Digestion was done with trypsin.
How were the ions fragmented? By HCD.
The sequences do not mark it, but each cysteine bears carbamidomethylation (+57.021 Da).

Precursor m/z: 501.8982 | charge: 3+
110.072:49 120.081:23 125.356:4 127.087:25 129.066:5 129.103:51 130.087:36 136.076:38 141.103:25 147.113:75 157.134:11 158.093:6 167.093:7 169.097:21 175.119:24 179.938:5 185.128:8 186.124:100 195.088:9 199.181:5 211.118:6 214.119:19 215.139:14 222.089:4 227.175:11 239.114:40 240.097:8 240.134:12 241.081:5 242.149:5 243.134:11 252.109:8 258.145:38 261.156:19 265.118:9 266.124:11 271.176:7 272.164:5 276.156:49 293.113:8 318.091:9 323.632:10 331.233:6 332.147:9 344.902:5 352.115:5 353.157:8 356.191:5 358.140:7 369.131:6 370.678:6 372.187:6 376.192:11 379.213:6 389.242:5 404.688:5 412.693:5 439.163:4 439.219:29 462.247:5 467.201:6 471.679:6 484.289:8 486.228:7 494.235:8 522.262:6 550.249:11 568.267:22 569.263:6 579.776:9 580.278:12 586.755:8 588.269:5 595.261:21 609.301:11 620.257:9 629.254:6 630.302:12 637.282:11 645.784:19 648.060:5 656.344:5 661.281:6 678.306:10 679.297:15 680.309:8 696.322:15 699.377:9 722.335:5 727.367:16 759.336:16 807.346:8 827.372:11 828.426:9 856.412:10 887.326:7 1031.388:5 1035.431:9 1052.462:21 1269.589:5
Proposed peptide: NVTHNNQQEYEK 99%
PTMs: none | Formula: C62H94N20O24 | Calculated mass: 1502.6750 Da | Share of listed intensity explained: 56% | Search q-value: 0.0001 | Observed mass: 1502.673 Da
Identified fragments: y1 at 147.113 | y2 at 276.156 | y3 at 439.219 | y4 at 568.267 | y5 at 696.322 | y6²⁺ at 412.693 | y8 at 1052.462 | y9²⁺ at 595.261 | y10²⁺ at 645.784 | b2 at 214.119 | b6 at 680.309 | b7²⁺ at 404.688 | b11²⁺ at 679.297 | y1-H2O at 129.103 | y1-NH3 at 130.087 | y2-H2O at 258.145 | y4-H2O at 550.249 | y5-H2O at 678.306 | y6-NH3 at 807.346 | y8-NH3 at 1035.431 | y9-NH3²⁺ at 586.755 | y10-NH3²⁺ at 637.282 | b6-NH3²⁺ at 332.147 | a2 at 186.124 | int(TH-CO) at 211.118 | int(TH) at 239.114 | int(HN) at 252.109 | int(EY-CO) at 265.118 | int(EY) at 293.113 | int(THN) at 353.157 | int(THNN) at 467.201 | H immonium at 110.072 | Y immonium at 136.076